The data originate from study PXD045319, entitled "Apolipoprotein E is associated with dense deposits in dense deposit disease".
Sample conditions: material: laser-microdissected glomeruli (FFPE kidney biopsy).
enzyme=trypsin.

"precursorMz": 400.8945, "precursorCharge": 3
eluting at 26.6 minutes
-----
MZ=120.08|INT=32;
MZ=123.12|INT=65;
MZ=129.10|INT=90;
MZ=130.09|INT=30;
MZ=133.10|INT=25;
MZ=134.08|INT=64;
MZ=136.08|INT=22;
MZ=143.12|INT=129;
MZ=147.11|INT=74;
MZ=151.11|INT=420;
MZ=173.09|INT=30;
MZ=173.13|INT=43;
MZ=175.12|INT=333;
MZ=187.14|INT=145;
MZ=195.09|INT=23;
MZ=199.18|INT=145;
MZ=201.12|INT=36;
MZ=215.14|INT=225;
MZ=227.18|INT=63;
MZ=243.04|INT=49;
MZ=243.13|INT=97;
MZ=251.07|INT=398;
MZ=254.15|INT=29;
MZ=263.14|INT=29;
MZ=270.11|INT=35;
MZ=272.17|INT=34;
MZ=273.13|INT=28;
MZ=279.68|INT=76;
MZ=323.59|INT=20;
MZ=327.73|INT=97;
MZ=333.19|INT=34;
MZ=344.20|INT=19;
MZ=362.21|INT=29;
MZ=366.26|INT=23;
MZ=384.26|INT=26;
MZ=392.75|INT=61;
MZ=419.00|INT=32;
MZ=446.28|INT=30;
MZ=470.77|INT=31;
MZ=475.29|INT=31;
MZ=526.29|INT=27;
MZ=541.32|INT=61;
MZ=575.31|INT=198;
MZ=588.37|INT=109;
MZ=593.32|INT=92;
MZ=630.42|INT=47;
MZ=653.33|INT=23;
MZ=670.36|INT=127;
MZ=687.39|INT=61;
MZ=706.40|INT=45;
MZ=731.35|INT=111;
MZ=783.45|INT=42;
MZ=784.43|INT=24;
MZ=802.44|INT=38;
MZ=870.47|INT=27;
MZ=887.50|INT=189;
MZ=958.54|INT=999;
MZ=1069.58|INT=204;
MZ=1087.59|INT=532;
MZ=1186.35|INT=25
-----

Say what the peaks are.
y8	958.54
y9	1087.59
y1	175.12
a2	215.14
y9-H2O	1069.58
y7	887.50
y5-NH3	670.36
b2	243.13
y4²⁺	279.68
y4-NH3	541.32
y5	687.39
SI-CO internal	173.13
y6-NH3	783.45
SI internal	201.12
y8-H2O²⁺	470.77
y5²⁺	344.20

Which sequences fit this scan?
LEASIENLRR, 99%

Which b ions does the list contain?
b2.

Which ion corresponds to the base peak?
The ion observed at m/z 958.54 is y8. It represents the last 8 residues (ASIENLRR), charge 1+.